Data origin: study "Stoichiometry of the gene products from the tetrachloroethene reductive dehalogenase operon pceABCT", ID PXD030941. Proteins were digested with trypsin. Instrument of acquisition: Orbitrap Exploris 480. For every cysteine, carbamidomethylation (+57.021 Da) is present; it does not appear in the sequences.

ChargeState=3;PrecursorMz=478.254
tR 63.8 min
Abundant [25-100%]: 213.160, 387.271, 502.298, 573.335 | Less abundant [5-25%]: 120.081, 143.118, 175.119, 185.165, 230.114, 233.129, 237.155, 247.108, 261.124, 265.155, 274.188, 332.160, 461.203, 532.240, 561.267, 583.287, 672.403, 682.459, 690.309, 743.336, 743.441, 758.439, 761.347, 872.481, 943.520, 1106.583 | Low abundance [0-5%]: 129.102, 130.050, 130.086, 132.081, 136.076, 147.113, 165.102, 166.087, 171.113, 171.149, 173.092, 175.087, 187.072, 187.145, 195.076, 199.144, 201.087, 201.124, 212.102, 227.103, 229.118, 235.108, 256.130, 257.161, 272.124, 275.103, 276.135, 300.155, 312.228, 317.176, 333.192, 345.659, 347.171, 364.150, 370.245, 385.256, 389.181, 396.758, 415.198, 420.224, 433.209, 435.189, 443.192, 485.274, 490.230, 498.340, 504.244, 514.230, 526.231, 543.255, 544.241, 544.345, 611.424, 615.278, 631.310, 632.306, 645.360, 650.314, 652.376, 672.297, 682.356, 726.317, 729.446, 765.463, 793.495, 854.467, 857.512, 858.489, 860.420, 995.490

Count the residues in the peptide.
13 amino acid residues.

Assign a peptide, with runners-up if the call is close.
  TQPYAEAVADLVR, probability 99%

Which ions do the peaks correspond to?
573.335 is y5 | 502.298 is y4 | 387.271 is y3 | 213.160 is LV internal | 672.403 is y6 | 743.441 is y7 | 461.203 is PYAE internal | 943.520 is y9 | 233.129 is PY-CO internal | 185.165 is LV-CO internal | 175.119 is y1 | 332.160 is PYA internal | 690.309 is b6 | 761.347 is b7 | 532.240 is PYAEA internal | 230.114 is b2 | 261.124 is PY internal | 743.336 is b7-H2O | 1106.583 is y10 | 872.481 is y8 | 561.267 is b5 | 143.118 is AV-CO internal | 274.188 is y2 | 672.297 is b6-H2O | 257.161 is y2-NH3 | 136.076 is imm Y | 300.155 is EAV internal | 171.113 is AV internal | 490.230 is b4 | 201.124 is DL-CO internal | 229.118 is DL internal | 201.087 is AE internal | 272.124 is AEA internal | 485.274 is y4-NH3 | 235.108 is YA internal | 435.189 is YAEA internal | 544.241 is b5-NH3 | 364.150 is YAE internal | 187.072 is AD internal | 370.245 is y3-NH3 | 543.255 is b5-H2O | 854.467 is y8-H2O | 389.181 is QPY internal | 631.310 is PYAEAV internal | 173.092 is AE-CO internal | 212.102 is b2-H2O | 860.420 is b8

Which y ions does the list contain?
y1, y2, y3, y4, y5, y6, y7, y8, y9 and y10.

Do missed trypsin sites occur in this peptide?
No, none.

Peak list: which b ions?
b2, b4, b5, b6, b7 and b8.